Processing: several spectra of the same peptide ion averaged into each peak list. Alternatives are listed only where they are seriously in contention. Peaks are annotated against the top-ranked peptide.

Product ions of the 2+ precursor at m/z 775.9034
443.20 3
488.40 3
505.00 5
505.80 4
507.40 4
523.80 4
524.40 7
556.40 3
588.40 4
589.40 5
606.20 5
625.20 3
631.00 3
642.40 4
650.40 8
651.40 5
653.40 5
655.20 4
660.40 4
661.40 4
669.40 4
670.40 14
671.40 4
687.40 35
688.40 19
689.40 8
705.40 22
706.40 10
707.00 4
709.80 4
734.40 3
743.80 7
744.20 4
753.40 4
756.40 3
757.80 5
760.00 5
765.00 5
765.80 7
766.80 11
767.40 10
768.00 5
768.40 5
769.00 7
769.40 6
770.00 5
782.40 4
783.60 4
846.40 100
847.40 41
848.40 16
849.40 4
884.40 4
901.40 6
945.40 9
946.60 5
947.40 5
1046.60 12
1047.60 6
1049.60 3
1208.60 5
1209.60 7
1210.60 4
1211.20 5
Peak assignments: y6 at 650.40; y8 +PV at 846.40; y9 +V at 945.40; y10 +T at 1046.60; y11 +Y at 1209.60; b6 at 606.20; b7 +V at 705.40; b9 +PV at 901.40; b6-H2O at 588.40; b7-H2O at 687.40; b9-NH3 at 884.40; prec-H2O^2 at 766.80; y6 isotope at 651.40; b7 isotope at 706.40; y8 isotope at 847.40; y9 isotope at 946.60; y10 isotope at 1047.60; y11 isotope at 1210.60
ID: GGQVYTVPVGGM[Oxidation]LTR, 90%
Mods: oxidation on M12; Chemical formula: C67H111N19O21S; Monoisotopic mass: 1549.7923 Da; Bond coverage: 5 of 14

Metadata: Sample: Danio rerio. The peptide ions were fragmented by CID. MS2 resolution: low (0.5 m/z tolerance).